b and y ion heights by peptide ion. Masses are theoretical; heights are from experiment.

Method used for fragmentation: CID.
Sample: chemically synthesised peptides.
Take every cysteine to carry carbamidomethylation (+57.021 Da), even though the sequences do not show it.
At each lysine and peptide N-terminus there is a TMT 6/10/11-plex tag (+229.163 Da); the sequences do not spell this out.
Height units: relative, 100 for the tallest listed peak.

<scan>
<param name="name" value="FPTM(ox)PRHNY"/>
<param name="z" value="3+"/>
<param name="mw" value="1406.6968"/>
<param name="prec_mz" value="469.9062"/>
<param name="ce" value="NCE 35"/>
<mz_values>182.08 296.12 343.67 377.24 417.19 433.18 488.27 516.24 556.80 575.34 613.82 686.34 722.37</mz_values>
<intensity_values>5 8 5 7 1 4 7 4 100 4 64 16 1</intensity_values>
<ion>"y1" "y2" "y5²⁺" "b1" "y6²⁺" "y3" "b6²⁺" "y8²⁺" "b7²⁺" "b3" "b8²⁺" "y5" "b4"</ion>
</scan>

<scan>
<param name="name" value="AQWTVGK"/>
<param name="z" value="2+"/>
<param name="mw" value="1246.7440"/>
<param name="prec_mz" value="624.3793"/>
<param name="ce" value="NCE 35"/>
<mz_values>301.21 376.28 429.27 433.30 474.28 532.37 615.35 633.41 716.39 815.46 819.49 872.48 947.55</mz_values>
<intensity_values>49 25 79 100 6 61 91 76 53 44 94 15 49</intensity_values>
<ion>"b1" "y1" "b2" "y2" "y6²⁺" "y3" "b3" "y4" "b4" "b5" "y5" "b6" "y6"</ion>
</scan>

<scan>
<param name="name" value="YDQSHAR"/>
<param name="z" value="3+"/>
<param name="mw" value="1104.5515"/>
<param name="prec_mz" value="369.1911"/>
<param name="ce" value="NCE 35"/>
<mz_values>175.12 192.11 235.63 246.16 299.66 357.17 383.21 393.23 430.71 466.23 470.25 508.26 636.32 723.35</mz_values>
<intensity_values>12 18 18 40 18 55 43 12 15 15 38 100 20 10</intensity_values>
<ion>"y1" "y3²⁺" "y4²⁺" "y2" "y5²⁺" "y6²⁺" "y3" "b1" "b5²⁺" "b6²⁺" "y4" "b2" "b3" "b4"</ion>
</scan>

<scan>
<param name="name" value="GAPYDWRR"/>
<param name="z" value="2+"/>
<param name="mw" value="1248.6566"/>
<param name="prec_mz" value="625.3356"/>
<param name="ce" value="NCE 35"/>
<mz_values>175.12 287.19 358.23 482.24 517.30 538.28 618.34 733.37 892.44 919.45 1075.55</mz_values>
<intensity_values>3 4 10 2 41 33 3 100 4 3 38</intensity_values>
<ion>"y1" "b1" "b2" "y7²⁺" "y3" "b7²⁺" "b4" "b5" "y6" "b6" "b7"</ion>
</scan>

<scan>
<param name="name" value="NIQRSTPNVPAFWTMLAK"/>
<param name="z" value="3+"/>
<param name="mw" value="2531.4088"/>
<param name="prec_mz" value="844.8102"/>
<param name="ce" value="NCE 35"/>
<mz_values>344.21 346.22 371.23 376.28 414.75 447.31 457.30 465.27 489.79 513.80 560.40 563.32 570.82 585.36 598.84 620.35 647.36 668.88 691.44 696.90 704.40 741.46 777.93 792.49 802.45 828.49 852.97 870.97 896.49 921.50 929.54 974.54 978.56 987.02 1026.59 1038.57 1043.56 1079.08 1095.11 1125.63 1140.63 1196.67 1239.70 1293.72 1392.79 1407.79 1554.86 1603.89</mz_values>
<intensity_values>10 3 1 77 4 55 7 4 12 7 51 6 70 13 6 100 16 28 62 6 67 7 68 94 28 23 3 59 1 87 17 9 65 61 3 9 61 26 10 19 10 10 46 42 3 6 6 3</intensity_values>
<ion>"b1" "y4²⁺" "b4²⁺" "y1" "b5²⁺" "y2" "b2" "b6²⁺" "y6²⁺" "b7²⁺" "y3" "y7²⁺" "b8²⁺" "b3" "y8²⁺" "b9²⁺" "y9²⁺" "b10²⁺" "y4" "y10²⁺" "b11²⁺" "b4" "b12²⁺" "y5" "y12²⁺" "b5" "y13²⁺" "b13²⁺" "y14²⁺" "b14²⁺" "b6" "y15²⁺" "y6" "b15²⁺" "b7" "y16²⁺" "b16²⁺" "b17²⁺" "y17²⁺" "y7" "b8" "y8" "b9" "y9" "y10" "b11" "b12" "y12"</ion>
</scan>

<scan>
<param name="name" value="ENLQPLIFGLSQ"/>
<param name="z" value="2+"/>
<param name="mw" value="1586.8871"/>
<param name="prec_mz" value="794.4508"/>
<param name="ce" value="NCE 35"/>
<mz_values>234.11 347.19 404.21 551.28 586.34 664.37 714.40 777.45 874.50 924.54 1002.56 1037.62 1115.65 1184.69 1241.71 1354.79 1441.83</mz_values>
<intensity_values>5 2 7 70 12 17 87 12 50 17 7 100 3 22 5 17 3</intensity_values>
<ion>"y2" "y3" "y4" "y5" "b3" "y6" "b4" "y7" "y8" "b6" "y9" "b7" "y10" "b8" "b9" "b10" "b11"</ion>
</scan>

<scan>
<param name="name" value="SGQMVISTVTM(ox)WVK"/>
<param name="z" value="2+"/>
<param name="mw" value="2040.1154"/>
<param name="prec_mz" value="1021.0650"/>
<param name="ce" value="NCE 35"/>
<mz_values>376.28 475.34 502.28 633.32 661.42 732.39 845.48 1132.62 1196.65 1309.74 1665.85</mz_values>
<intensity_values>100 33 33 33 67 100 100 67 33 33 33</intensity_values>
<ion>"y1" "y2" "b3" "b4" "y3" "b5" "b6" "b9" "y8" "y9" "b13"</ion>
</scan>